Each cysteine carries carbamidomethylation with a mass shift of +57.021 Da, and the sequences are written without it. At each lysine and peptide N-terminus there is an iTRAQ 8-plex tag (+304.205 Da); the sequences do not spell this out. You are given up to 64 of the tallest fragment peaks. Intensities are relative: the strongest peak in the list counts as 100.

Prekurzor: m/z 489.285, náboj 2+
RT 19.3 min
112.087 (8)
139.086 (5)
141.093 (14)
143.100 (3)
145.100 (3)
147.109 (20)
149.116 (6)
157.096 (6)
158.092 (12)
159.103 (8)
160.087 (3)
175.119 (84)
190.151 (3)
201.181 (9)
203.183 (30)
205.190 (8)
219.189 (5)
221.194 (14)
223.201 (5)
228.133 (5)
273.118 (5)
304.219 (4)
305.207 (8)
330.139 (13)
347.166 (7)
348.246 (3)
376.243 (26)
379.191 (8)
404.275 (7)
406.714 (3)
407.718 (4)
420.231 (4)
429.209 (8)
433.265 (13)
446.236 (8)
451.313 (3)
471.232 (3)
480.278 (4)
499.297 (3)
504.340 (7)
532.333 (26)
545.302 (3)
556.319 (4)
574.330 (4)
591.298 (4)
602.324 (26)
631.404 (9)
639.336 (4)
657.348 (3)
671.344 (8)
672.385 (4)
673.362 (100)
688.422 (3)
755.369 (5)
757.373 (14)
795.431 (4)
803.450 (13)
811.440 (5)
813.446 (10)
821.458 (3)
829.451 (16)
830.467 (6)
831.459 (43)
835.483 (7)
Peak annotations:
| m/z | ion |
|---|---|
| 112.087 | Imm-R-NH3 |
| 158.092 | y1-NH3 |
| 175.119 | y1 |
| 273.118 | y2-NH3 |
| 330.139 | y3-NH3 |
| 347.166 | y3 |
| 348.246 | a1 |
| 376.243 | b1 |
| 429.209 | y4-NH3 |
| 433.265 | b2 |
| 446.236 | y4 |
| 480.278 | p-H2O^2 |
| 504.340 | a3 |
| 532.333 | b3 |
| 545.302 | y5 |
| 602.324 | y6 |
| 631.404 | b4 |
| 688.422 | b5 |
| 803.450 | b6 |
Top hit: AGVVGDR - very high, 99%
Calculated monoisotopic mass: 976.5608 Da | Neutral mass: 976.555 Da | Order not shown by the fragments: none

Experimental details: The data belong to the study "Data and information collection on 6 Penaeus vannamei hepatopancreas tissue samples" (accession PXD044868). The analysed material came from Penaeus vannamei. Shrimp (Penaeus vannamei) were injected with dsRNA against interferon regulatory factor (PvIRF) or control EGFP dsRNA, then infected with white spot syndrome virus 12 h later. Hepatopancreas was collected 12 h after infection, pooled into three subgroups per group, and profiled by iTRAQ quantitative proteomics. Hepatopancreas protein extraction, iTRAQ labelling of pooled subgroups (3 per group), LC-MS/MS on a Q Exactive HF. Peptides were produced with trypsin as the protease. Acquired on Q Exactive HF.